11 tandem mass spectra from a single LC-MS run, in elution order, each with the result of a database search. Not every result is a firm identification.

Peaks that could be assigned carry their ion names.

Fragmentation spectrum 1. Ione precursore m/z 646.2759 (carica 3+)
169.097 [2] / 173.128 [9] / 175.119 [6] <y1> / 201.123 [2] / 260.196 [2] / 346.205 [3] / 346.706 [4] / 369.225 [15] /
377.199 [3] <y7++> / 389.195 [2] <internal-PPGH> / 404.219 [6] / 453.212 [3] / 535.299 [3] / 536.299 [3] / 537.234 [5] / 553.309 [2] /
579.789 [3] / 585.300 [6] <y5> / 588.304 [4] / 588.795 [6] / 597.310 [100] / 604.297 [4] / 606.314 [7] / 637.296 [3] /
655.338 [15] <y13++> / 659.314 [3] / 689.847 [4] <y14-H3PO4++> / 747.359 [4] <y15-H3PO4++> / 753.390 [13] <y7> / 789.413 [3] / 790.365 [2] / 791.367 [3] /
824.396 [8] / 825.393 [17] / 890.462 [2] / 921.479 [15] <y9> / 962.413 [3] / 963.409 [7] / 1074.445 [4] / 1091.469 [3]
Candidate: GSNSDS[Phospho]PPGHPAPAPSPER
Est. probability: 0.90
Competing matches: -
Theoretical neutral mass: 1935.8112 Da
Measured neutral mass: 1935.806 Da

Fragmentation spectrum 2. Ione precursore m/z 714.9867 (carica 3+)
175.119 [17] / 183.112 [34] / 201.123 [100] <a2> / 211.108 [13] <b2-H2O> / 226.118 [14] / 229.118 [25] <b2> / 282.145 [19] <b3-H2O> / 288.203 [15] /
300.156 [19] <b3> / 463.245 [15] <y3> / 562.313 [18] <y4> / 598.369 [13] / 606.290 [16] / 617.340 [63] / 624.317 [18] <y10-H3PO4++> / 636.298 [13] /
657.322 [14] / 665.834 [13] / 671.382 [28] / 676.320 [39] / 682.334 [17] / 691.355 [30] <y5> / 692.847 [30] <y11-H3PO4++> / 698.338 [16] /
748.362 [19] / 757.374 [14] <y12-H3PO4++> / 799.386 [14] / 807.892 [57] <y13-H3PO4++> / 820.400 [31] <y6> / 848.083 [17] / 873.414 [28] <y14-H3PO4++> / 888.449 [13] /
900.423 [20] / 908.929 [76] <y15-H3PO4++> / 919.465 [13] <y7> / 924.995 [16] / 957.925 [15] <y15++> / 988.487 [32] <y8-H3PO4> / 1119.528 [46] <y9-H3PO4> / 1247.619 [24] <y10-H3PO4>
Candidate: EVAMTEHKMS[Phospho]VEEVC[Carbamidomethyl]RK
Est. probability: 0.99
Competing matches: -
Theoretical neutral mass: 2141.9309 Da
Measured neutral mass: 2141.938 Da

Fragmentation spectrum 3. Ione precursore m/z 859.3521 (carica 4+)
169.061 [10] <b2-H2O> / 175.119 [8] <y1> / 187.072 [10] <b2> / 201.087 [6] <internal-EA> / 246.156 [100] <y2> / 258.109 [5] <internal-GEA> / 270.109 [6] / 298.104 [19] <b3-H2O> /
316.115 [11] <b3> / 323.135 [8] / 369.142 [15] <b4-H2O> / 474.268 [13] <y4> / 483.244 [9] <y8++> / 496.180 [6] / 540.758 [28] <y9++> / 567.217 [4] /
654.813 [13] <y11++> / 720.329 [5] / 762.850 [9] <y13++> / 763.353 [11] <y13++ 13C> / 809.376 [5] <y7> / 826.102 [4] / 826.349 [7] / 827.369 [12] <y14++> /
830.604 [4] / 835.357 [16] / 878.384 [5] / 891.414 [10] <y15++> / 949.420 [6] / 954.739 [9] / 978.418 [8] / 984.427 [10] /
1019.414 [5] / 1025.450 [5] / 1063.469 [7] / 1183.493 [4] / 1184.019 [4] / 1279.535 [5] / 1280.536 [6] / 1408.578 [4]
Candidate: EGEAAGGDHETES[Phospho]TSDKETDIDDRYGDLDAR
Est. probability: 0.30
Competing matches: EGEAAGGDHETESTS[Phospho]DKETDIDDRYGDLDAR (0.25); EGEAAGGDHET[Phospho]ESTSDKETDIDDRYGDLDAR (0.20); EGEAAGGDHETEST[Phospho]SDKETDIDDRYGDLDAR (0.15)
The peaks do not settle the modification site.
Measured neutral mass: 3433.379 Da

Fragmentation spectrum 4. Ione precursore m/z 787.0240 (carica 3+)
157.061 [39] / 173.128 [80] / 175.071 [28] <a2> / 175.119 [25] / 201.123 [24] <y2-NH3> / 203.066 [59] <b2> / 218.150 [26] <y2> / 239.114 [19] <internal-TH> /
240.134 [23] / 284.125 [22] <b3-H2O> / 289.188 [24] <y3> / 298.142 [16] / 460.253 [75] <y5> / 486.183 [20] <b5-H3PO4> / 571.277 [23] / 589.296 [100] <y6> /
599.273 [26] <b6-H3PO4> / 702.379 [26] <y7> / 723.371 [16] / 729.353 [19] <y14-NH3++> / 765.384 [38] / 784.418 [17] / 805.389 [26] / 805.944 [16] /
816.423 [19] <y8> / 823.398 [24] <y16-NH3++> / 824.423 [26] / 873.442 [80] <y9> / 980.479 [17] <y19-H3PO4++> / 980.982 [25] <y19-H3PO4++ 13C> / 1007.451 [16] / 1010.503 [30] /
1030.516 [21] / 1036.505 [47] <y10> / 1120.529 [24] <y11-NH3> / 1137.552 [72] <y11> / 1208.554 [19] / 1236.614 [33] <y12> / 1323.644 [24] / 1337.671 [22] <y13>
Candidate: SDVS[Phospho]DISTHTVTYGNIEGNAAK
Est. probability: 0.75
Competing matches: SDVSDIS[Phospho]THTVTYGNIEGNAAK (0.20); SDVSDIST[Phospho]HTVTYGNIEGNAAK (0.05)
The peaks do not settle the modification site.
Measured neutral mass: 2358.050 Da

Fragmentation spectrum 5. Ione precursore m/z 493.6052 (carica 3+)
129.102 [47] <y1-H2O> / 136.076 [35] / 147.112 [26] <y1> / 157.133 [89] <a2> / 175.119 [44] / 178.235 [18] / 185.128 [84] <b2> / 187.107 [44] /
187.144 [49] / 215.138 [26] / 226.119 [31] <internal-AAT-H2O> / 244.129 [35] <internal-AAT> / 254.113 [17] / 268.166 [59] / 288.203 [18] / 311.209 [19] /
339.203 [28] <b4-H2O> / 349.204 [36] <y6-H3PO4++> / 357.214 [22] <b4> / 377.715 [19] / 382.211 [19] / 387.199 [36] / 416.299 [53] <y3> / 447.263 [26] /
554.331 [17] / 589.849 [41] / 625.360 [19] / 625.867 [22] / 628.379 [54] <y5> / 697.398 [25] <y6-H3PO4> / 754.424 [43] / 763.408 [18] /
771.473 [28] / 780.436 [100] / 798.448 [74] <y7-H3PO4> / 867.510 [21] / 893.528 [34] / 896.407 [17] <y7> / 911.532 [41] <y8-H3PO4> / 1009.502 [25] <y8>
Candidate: IAATILTS[Phospho]PDLRK
Est. probability: 0.99
Competing matches: -
Theoretical neutral mass: 1477.7905 Da
Measured neutral mass: 1477.794 Da

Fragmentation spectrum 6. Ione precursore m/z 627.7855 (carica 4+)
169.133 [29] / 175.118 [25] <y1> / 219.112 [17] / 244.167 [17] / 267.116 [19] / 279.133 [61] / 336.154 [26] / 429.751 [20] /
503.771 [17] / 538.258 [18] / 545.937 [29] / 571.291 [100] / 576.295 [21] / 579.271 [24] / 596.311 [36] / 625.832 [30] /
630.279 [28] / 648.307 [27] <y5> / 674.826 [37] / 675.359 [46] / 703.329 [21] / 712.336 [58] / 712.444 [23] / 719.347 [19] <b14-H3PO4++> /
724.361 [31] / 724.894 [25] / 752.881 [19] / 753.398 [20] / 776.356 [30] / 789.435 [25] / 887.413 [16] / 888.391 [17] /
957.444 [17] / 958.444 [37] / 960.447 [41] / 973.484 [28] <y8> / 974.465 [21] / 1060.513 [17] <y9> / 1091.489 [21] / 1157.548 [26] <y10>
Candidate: EC[Carbamidomethyl]SLS[Phospho]PKSTSPPPSPEVWAESR
Est. probability: 0.25
Competing matches: EC[Carbamidomethyl]SLSPKSTS[Phospho]PPPSPEVWAESR (0.15); EC[Carbamidomethyl]S[Phospho]LSPKSTSPPPSPEVWAESR (0.10)
The peaks do not settle the modification site.
Measured neutral mass: 2507.113 Da

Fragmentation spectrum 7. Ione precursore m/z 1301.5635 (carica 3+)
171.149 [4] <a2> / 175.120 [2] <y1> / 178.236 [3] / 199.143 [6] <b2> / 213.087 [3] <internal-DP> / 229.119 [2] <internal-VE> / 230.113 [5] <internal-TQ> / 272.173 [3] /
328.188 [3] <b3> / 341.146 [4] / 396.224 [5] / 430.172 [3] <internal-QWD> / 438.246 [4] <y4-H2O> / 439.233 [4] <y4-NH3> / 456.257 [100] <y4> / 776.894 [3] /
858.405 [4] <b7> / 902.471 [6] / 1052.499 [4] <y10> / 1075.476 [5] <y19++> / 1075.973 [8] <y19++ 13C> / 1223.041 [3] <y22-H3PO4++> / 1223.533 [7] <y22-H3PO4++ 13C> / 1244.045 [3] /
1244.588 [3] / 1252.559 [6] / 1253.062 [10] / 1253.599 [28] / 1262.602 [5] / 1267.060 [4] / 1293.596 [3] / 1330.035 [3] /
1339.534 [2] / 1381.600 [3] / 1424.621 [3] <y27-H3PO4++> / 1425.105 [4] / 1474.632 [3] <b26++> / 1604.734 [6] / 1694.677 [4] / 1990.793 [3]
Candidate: VVETQWDVSSAASPES[Phospho]PEEC[Carbamidomethyl]ARPEEPASPEDPPSR
Est. probability: 0.75
Competing matches: VVETQWDVSSAAS[Phospho]PESPEEC[Carbamidomethyl]ARPEEPASPEDPPSR (0.05)
The peaks do not settle the modification site.
Measured neutral mass: 3901.669 Da

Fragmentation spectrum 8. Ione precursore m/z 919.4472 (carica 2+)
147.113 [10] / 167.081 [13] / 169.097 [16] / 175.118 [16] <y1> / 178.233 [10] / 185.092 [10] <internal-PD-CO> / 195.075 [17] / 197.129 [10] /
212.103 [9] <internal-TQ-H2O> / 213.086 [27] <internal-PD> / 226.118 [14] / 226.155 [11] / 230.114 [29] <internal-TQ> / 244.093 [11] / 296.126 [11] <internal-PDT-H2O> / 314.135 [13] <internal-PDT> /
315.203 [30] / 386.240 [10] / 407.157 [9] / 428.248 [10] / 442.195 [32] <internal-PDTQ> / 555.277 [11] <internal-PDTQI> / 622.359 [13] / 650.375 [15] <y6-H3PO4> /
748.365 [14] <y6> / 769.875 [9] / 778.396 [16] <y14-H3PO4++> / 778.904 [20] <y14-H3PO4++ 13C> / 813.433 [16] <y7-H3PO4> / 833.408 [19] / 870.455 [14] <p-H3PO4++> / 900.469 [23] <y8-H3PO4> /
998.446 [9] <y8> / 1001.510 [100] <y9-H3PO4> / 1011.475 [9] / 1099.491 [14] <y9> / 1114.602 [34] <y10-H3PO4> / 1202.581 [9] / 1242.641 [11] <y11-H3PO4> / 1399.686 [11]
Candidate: ALPDTQITSYAAT[Phospho]LHR
Est. probability: 0.99
Competing matches: -
Theoretical neutral mass: 1836.8771 Da
Measured neutral mass: 1836.880 Da

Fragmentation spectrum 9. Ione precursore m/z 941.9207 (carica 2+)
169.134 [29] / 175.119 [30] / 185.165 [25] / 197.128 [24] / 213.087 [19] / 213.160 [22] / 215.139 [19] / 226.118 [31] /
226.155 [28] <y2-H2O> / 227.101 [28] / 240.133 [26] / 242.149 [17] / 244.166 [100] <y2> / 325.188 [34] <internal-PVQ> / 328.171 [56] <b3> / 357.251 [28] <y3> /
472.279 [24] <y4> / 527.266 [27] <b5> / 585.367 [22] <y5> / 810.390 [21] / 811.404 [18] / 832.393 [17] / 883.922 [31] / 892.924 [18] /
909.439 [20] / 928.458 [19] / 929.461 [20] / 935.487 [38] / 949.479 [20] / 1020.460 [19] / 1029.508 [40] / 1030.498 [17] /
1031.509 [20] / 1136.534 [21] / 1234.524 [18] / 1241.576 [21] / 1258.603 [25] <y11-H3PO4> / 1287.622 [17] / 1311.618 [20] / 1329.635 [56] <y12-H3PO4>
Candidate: MPVQAS[Phospho]SC[Carbamidomethyl]EEVLDLPK
Est. probability: 0.45
Competing matches: MPVQASS[Phospho]C[Carbamidomethyl]EEVLDLPK (0.45)
The peaks do not settle the modification site.
Measured neutral mass: 1881.827 Da

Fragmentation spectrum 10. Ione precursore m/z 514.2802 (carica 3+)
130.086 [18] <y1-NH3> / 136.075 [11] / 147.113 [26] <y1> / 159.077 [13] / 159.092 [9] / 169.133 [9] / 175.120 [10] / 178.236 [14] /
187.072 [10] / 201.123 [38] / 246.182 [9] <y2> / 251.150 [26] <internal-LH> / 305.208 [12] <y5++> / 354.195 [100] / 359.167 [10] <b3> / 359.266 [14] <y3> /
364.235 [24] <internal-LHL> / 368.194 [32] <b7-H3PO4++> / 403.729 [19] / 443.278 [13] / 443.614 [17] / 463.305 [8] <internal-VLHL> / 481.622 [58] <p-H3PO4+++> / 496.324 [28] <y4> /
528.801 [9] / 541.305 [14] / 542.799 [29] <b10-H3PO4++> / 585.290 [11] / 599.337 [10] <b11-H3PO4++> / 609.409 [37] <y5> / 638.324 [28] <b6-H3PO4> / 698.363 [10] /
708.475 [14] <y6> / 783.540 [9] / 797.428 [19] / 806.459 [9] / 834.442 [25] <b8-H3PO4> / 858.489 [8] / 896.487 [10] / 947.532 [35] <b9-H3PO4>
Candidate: DSRPLS[Phospho]PVLHLVK
Est. probability: 0.99
Competing matches: -
Theoretical neutral mass: 1539.8174 Da
Measured neutral mass: 1539.819 Da

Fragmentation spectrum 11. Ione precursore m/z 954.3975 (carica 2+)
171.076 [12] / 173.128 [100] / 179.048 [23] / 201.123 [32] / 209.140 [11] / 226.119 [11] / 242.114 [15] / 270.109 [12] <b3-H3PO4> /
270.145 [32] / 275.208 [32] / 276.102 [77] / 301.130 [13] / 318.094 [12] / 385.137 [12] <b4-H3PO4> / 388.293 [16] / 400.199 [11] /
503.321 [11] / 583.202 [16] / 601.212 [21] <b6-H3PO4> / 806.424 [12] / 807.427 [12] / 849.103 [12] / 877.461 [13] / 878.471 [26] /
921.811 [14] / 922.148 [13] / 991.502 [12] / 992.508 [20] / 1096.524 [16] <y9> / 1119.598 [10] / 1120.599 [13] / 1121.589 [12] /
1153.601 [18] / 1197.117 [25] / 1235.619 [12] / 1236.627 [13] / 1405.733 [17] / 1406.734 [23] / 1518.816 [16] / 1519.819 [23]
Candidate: [Acetyl]-GST[Phospho]DTDIEELENATYK
Est. probability: 0.35
Competing matches: [Acetyl]-GS[Phospho]TDTDIEELENATYK (0.35); [Acetyl]-GSTDT[Phospho]DIEELENATYK (0.10); [Acetyl]-GSTDTDIEELENAT[Phospho]YK (0.05)
The peaks do not settle the modification site.
Measured neutral mass: 1906.780 Da

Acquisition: The sample analysed here came from Mus musculus. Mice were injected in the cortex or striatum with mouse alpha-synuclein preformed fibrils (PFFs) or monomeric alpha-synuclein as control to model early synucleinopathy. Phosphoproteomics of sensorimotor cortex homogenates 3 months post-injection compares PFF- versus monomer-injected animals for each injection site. Experimental condition: strain: C57; material: sensorimotor cortex homogenate; treatment: monomeric alpha-synuclein (control); time: 3 months post-injection; extract: phosphopeptide enrichment (PolyMAC). The enzyme used for digestion was trypsin. Fragmentation was carried out by HCD, with Orbitrap Fusion Lumos as the instrument.